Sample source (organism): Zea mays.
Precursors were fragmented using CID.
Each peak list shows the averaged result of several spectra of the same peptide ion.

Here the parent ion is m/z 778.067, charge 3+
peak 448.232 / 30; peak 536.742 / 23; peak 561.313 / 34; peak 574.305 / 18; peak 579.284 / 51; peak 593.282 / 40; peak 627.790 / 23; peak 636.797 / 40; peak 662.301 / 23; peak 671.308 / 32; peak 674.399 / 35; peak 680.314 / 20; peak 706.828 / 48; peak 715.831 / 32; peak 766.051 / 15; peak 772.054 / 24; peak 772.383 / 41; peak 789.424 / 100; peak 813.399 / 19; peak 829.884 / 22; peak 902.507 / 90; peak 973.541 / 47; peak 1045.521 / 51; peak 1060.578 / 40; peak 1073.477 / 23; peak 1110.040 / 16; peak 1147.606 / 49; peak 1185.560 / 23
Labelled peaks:
- y(4), 448.23
- b(10)^2+, 536.74
- y(5), 561.31
- y(11)^2+, 574.31
- b(11)^2+, 593.28
- b(12)-H2O^2+, 627.79
- b(12)^2+, 636.80
- b(13)-H2O^2+, 671.31
- y(6), 674.40
- b(13)^2+, 680.31
- b(14)-H2O^2+, 706.83
- b(14)^2+, 715.83
- parent-H2O^3+, 772.05
- parent-H2O^3+ isotope, 772.38
- y(7), 789.42
- b(7), 813.40
- b(16)^2+, 829.88
- y(8), 902.51
- y(9), 973.54
- y(20)^2+, 1045.52
- y(10), 1060.58
- y(21)^2+, 1110.04
- y(11), 1147.61
- b(11), 1185.56
Peptide candidates:
1. LETSRPEN[+0.9840]SGLSSALDLLTEAK (99%)
Elemental formula: C98H166N26O39
Share of listed intensity explained: 89%
Cleavages seen: 12 of 21